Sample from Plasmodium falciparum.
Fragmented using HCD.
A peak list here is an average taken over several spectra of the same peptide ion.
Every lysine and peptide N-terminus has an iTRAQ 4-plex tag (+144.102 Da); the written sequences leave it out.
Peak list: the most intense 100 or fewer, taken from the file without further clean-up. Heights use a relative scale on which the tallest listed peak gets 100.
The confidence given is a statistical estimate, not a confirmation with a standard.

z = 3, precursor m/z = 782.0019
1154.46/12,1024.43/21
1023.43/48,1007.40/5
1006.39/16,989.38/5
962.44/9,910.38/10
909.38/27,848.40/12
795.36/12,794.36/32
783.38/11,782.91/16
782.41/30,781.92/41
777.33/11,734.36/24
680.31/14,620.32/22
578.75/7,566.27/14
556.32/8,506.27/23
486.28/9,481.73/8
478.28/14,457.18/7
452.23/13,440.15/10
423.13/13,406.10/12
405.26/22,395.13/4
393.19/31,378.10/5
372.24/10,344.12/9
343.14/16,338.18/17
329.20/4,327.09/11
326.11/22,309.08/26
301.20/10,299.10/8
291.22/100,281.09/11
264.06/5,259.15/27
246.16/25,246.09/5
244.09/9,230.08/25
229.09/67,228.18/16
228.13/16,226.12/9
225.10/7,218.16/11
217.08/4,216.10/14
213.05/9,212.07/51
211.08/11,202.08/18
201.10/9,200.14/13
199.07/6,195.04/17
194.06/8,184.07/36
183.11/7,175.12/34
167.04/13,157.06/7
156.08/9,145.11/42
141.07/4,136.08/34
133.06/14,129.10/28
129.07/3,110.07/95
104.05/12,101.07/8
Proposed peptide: TM(ox)INNNNNNMNDNNNNYR
Estimated probability: 99%
Chemical formula: C87[13C]3H142N33[15N]O36S2; Calculated monoisotopic mass: 2342.9838 Da; Intensity explained: 38%; Backbone bonds with an ion: 16 of 17; Residues the ladder does not order: none
Marked peaks: [(175.12, "y1"), (338.18, "y2"), (452.23, "y3"), (566.27, "y4"), (680.31, "y5"), (794.36, "y6"), (909.38, "y7"), (1023.43, "y8"), (1154.46, "y9"), (246.16, "b1"), (393.19, "b2"), (506.27, "b3"), (620.32, "b4"), (734.36, "b5"), (848.40, "b6"), (962.44, "b7"), (777.33, "y6-NH3"), (1006.39, "y8-NH3"), (329.20, "b2-CH4SO"), (556.32, "b4-CH4SO"), (218.16, "a1"), (478.28, "a3"), (343.14, "NNN internal"), (344.12, "NDN internal"), (457.18, "NNNN internal"), (104.05, "imm M"), (136.08, "imm Y"), (145.11, "whole tag"), (795.36, "y6 13C"), (910.38, "y7 13C"), (1007.40, "y8-NH3 13C"), (1024.43, "y8 13C")]